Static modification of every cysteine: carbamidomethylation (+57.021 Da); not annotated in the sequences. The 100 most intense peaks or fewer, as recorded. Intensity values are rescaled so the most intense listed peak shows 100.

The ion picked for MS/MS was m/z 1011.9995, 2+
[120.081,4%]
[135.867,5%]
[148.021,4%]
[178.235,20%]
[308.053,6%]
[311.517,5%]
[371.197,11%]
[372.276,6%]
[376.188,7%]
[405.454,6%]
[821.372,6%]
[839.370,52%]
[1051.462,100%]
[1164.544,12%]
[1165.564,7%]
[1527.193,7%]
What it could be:
#1 IEQFLDLLPDPYSSEEK (90%)
Theoretical neutral mass: 2021.9834 Da
Matched intensity: 74%
Backbone bonds with an ion: 4 of 16
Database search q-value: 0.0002
Protein: ethanolamine kinase (LOC113508323, A0A7E5X1P4)
Location: 159-175
Taxon: Trichoplusia ni
Precursor neutral mass: 2021.984 Da
Residues whose order the peaks leave open: I1-Q3, F4-L7, P9-D10, P11-K17
Ions assigned:
* 839.370 = y7
* 1051.462 = y9
* 1164.544 = y10
* 371.197 = b3
* 821.372 = y7-H2O
* 376.188 = int. FLD
* 120.081 = immonium F

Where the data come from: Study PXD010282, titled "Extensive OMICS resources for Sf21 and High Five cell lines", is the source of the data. Species in the dataset: Spodoptera frugiperda and Trichoplusia ni. The sample: strain: High Five; material: cells; extract: tryptic peptides, high pH reversed-phase prefractionated; method: MaxQuant Andromeda peak list, HCD FTMS. Peptides were generated by digestion with trypsin. Fragment m/z values are singly charged equivalents where a charge could be assigned, and as recorded otherwise.